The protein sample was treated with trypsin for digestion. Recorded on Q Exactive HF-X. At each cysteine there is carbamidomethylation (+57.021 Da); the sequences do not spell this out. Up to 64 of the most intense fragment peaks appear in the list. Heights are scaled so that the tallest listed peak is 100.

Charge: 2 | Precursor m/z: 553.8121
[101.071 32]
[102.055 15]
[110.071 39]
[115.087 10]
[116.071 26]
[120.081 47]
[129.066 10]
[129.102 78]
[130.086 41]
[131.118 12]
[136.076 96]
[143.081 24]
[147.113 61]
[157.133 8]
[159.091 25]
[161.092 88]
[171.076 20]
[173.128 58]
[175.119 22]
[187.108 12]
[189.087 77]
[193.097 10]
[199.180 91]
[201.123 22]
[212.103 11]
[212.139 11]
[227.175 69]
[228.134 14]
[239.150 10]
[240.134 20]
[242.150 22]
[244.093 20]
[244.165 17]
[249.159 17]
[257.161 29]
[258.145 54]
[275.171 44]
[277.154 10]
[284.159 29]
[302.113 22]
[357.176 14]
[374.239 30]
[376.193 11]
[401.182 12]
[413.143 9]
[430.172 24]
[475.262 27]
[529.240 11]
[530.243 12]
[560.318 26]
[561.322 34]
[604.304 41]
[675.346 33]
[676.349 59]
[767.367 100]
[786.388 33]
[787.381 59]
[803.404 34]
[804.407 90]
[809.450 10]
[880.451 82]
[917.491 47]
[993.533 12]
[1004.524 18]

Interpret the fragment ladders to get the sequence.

The precursor m/z of 553.8121 at charge 2+ translates to a neutral mass of 1105.610 Da.

For the y series, read from the C-terminus and start from water plus a proton (19.018):
y1 175.119: +156.101 = R
y3 376.193: +201.074 = tentatively N + S, order unknown
y4 475.262: +99.069 = V
y5 604.304: +129.042 = E
y6 767.367: +163.063 = Y
y7 880.451: +113.084 = L/I
y8 993.533: +113.082 = L/I
From the final y ion to the full peptide (MH+): 113.08 = L/I

These singly charged ions give only part of the sequence: LLLYEV<gap 201.074>R. I and L are not distinguished.

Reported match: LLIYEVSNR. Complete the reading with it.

SN weighs 201.075, for the gap of 201.074.
Total: 1105.613 Da calculated, 1105.610 Da from the precursor.

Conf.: 0.99
Matched peaks:
| m/z | ion |
|---|---|
| 175.119 | y1 |
| 376.193 | y3 |
| 475.262 | y4 |
| 604.304 | y5 |
| 767.367 | y6 |
| 880.451 | y7 |
| 993.533 | y8 |
| 227.175 | b2 |
| 199.180 | a2 |
| 102.055 | E immonium |
| 136.076 | Y immonium |